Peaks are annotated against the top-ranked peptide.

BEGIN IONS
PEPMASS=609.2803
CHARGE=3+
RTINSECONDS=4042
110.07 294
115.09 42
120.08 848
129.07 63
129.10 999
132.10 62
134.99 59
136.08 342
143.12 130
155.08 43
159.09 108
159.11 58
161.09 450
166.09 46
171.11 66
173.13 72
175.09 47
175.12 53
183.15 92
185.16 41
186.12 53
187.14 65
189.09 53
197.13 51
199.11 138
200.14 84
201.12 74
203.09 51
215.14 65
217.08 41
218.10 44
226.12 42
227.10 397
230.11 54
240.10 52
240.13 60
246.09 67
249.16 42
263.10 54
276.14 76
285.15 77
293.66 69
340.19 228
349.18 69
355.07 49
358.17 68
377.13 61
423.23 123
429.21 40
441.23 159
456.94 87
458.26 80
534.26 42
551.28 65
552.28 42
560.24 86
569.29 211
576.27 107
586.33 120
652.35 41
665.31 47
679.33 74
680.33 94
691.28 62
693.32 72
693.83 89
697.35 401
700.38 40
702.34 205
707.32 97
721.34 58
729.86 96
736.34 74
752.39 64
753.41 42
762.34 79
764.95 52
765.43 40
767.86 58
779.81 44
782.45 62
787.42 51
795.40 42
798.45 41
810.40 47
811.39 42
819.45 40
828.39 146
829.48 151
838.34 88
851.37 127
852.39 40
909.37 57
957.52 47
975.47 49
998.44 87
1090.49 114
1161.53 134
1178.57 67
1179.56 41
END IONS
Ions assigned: y2 = 161.09, y6 = 665.31, y7 = 736.34, y9 = 998.44, b2 = 227.10, b3 = 340.19, b4 = 441.23, b5 = 569.29, b6 = 697.35, b7 = 828.39, b8 = 975.47, b9 = 1090.49, b10 = 1161.53, b12++ = 702.34, b13++ = 767.86, b4-H2O = 423.23, b5-H2O = 551.28, b6-H2O = 679.33, b6-NH3 = 680.33, b12-H2O++ = 693.32, a2 = 199.11, int(MA-CO) = 175.09, int(LT-CO) = 187.14, int(LT-H2O) = 197.13, int(AK) = 200.14, int(MA) = 203.09, int(LT) = 215.14, int(NM-CO) = 218.10, int(TQ) = 230.11, int(NM) = 246.09, int(FD) = 263.10, int(TQQ) = 358.17, int(NMM) = 377.13, immonium F = 120.08
Peptide call: PELTQQMFDAKNMMAA
Confidence: 0.99
Calculated mass: 1824.8209 Da
Precursor mass error: -1.0 ppm
Share of listed intensity explained: 46%
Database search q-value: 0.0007

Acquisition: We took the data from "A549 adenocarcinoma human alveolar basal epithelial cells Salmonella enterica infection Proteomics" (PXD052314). Species listed for the study: Escherichia coli and Homo sapiens. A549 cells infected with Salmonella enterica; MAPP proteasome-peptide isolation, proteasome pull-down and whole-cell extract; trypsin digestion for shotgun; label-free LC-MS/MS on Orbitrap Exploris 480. Sample conditions: strain: A549; material: cells. The spectra come from peptides that were not subjected to protease digestion. Mass spectrometer Orbitrap Exploris 480, fragmentation HCD.